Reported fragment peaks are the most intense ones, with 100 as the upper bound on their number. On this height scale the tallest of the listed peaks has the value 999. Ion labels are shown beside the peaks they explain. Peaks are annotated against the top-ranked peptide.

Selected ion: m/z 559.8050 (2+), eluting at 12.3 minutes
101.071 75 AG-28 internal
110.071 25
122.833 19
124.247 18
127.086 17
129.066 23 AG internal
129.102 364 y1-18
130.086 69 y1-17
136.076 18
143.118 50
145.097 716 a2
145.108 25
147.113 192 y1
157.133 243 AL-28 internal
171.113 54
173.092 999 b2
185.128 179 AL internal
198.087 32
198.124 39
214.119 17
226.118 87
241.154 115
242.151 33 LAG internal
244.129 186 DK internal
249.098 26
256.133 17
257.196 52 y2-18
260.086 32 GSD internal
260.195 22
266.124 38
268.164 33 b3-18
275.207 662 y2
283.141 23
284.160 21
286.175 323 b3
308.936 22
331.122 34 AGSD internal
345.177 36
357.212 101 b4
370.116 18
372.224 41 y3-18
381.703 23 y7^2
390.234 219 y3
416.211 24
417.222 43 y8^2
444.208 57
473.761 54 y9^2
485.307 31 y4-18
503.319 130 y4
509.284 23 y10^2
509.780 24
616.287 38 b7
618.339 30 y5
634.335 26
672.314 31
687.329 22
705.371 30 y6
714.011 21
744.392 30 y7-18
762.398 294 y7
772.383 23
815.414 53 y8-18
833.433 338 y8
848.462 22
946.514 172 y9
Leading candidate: TALAGSDIDKK
ID confidence: 0.99
PTMs: none | Monoisotopic mass: 1117.5979 Da | Intensity explained: 86% | Bonds covered: 10 of 10 | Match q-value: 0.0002 | Observed mass: 1117.595 Da

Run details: Organism(s): Salmo salar. Sample conditions: material: blood serum. Proteins were cut into peptides with trypsin. Fragmentation: HCD; instrument: Q Exactive.